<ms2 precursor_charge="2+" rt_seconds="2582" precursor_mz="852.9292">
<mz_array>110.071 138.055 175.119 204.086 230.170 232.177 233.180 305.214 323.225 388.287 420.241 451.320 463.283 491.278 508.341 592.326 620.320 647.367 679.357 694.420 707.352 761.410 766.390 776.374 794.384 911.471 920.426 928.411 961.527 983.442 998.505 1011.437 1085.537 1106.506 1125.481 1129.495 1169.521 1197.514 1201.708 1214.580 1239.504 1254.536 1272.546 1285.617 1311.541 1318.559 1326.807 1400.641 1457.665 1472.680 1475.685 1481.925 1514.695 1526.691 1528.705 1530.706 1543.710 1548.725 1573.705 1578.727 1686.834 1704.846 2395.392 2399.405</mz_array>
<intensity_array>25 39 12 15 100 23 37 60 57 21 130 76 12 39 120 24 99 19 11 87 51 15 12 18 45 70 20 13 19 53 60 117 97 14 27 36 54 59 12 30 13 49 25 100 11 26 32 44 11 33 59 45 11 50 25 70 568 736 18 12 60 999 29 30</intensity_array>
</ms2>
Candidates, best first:
1) [+304.2071]-DAESSGC[+57.0215]WGK[+304.2071], confident
Modified residues: a TMTpro tag on the N-terminus, carbamidomethylation on C7 and a TMTpro tag on K10
Theoretical neutral mass: 1703.8434 Da
Precursor error: +0.3 ppm
Backbone bonds with an ion: 8 of 9
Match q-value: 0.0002
Observed mass: 1703.844 Da
Fragment assignments: intact tag 305.214; b1 420.241; y1 451.320; a2 463.283; b2 491.278; y2 508.341; a3 592.326; b3 620.320; a4 679.357; y3 694.420; b4 707.352; a5 766.390; b5-H2O 776.374; b5 794.384; y5 911.471; a7 983.442; y6 998.505; b7 1011.437; y7 1085.537; a8 1169.521; b8 1197.514; y8 1214.580; b9 1254.536; y9 1285.617; precursor 1704.846

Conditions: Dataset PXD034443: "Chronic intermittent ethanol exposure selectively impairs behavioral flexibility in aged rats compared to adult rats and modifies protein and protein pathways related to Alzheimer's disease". Source species: Rattus norvegicus. Sample details: material: hippocampus; time: young adult (8 weeks old at start); tmt mix: ethanol gavage and water gavage rats; fraction: 21. The protease here was trypsin. Measurements were performed with Q Exactive HF as the instrument.